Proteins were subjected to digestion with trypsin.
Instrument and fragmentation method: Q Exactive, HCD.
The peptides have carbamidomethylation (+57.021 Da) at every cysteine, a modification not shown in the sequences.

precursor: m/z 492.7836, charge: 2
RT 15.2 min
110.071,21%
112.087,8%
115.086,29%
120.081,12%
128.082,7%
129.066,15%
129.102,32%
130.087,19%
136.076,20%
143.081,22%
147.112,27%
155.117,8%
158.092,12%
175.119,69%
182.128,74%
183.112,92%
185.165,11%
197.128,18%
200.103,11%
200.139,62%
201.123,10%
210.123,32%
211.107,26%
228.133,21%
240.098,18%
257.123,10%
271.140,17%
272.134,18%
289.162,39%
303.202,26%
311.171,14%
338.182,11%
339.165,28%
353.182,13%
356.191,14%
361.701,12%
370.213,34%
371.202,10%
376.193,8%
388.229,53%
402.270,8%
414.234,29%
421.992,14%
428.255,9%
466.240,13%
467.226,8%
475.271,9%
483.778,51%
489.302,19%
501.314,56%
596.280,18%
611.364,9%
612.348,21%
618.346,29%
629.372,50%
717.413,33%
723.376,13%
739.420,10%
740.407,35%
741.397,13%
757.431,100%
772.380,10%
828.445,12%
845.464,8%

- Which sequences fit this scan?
  QVQQLVNR
Match probability: 99%

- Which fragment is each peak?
  imm(R-NH3) = 112.087 | y1-NH3 = 158.092 | y1 = 175.119 | a2 = 200.139 | b2-H2O = 210.123 | b2-NH3 = 211.107 | b2 = 228.133 | int. QQ = 257.123 | y2-NH3 = 272.134 | y2 = 289.162 | b3-H2O = 338.182 | b3-NH3 = 339.165 | b3 = 356.191 | y3-NH3 = 371.202 | y3 = 388.229 | b4-H2O = 466.240 | b4-NH3 = 467.226 | precursor-H2O++ = 483.778 | y4 = 501.314 | y5-NH3 = 612.348 | y5 = 629.372 | y6-NH3 = 740.407 | y6 = 757.431

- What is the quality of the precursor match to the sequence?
  Expected m/z 492.7829; deviation +1.4 ppm.

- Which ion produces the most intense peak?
  m/z 757.431, ion y6, the last 6 residues (QQLVNR), charge 1+.

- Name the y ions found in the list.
  y1, y2, y3, y4, y5 and y6.

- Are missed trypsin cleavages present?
  The peptide contains none.